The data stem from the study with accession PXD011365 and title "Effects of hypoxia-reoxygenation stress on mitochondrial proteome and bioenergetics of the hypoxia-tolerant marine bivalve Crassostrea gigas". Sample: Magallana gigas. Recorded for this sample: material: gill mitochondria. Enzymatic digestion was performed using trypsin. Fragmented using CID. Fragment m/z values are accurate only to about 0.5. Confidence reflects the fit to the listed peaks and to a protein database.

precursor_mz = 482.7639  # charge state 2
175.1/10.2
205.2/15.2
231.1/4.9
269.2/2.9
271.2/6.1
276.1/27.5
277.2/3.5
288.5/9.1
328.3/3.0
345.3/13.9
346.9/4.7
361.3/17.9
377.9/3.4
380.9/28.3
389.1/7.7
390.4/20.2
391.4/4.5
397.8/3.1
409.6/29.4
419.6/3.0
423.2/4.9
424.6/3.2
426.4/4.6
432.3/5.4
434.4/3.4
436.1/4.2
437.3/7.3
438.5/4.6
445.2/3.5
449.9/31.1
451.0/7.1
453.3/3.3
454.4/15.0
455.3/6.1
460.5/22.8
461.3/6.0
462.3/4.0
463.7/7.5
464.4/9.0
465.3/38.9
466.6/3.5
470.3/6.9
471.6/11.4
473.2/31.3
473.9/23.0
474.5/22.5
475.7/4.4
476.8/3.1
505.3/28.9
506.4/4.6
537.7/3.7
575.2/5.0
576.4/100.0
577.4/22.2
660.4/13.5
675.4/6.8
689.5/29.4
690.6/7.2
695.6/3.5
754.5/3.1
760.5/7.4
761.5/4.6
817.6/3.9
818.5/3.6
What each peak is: 175.1: y1, 390.4: y3, 505.3: y4, 576.4: y5, 689.5: y6, 345.3: y6^2+, 760.5: y7, 380.9: y7^2+, 817.6: y8, 409.6: y8^2+, 205.2: b2, 276.1: b3, 361.3: a4, 432.3: a5, 473.9: parent-18^2+, 391.4: y3 M+1, 506.4: y4 M+1, 577.4: y5 M+1, 690.6: y6 M+1, 761.5: y7 M+1
Putative IDs:
1. FGAIADSKR (confidence 0.99)
Elemental formula: C42H69N13O13
Precursor error: -0.6 ppm
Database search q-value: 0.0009
Neutral mass: 963.513 Da